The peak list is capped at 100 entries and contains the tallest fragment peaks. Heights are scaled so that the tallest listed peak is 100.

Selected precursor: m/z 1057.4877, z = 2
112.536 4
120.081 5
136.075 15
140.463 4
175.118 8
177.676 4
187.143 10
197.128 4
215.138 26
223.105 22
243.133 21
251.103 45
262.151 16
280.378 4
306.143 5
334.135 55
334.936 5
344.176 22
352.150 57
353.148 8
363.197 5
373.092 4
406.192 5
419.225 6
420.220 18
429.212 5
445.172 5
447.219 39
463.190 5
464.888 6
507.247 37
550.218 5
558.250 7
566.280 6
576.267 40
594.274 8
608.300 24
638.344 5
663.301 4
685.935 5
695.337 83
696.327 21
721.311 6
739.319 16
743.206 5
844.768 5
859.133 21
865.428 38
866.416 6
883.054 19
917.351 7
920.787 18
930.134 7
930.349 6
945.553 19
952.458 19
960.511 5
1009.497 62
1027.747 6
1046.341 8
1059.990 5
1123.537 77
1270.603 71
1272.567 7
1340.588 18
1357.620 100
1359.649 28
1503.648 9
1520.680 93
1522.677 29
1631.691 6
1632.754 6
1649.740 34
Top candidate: SYTLEYSFNGSGISTSGTSR
Assignment confidence: 99%
PTMs: none; Elemental formula: C90H136N24O35; Precursor mass error: +0.4 ppm; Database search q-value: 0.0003; Protein match: Minor extracellular protease Vpr (vpr, P29141); Residues: 634-653; Organism: Bacillus subtilis; Neutral mass: 2112.961 Da
Marked peaks: {"120.08": "Imm-F", "136.08": "Imm-Y", "175.12": "y1", "187.14": "internal TL-CO", "197.13": "internal TL-H2O", "215.14": "internal TL", "223.11": "a2", "243.13": "internal LE", "251.10": "b2", "262.15": "y2", "334.14": "b3-H2O", "352.15": "b3", "363.20": "y3", "420.22": "y4", "447.22": "b4-H2O", "507.25": "y5", "566.28": "a5", "576.27": "b5-H2O", "594.27": "b5", "608.30": "y6", "695.34": "y7", "739.32": "b6-H2O", "865.43": "y9", "952.46": "y10", "1009.50": "y11", "1123.54": "y12", "1270.60": "y13", "1340.59": "y14-NH3", "1357.62": "y14", "1503.65": "y15-NH3", "1520.68": "y15", "1649.74": "y16"}

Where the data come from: Species sampled: Bacillus subtilis. Recorded for this sample: strain: NCIB3610. Protein cleavage by trypsin. Acquired on Q Exactive.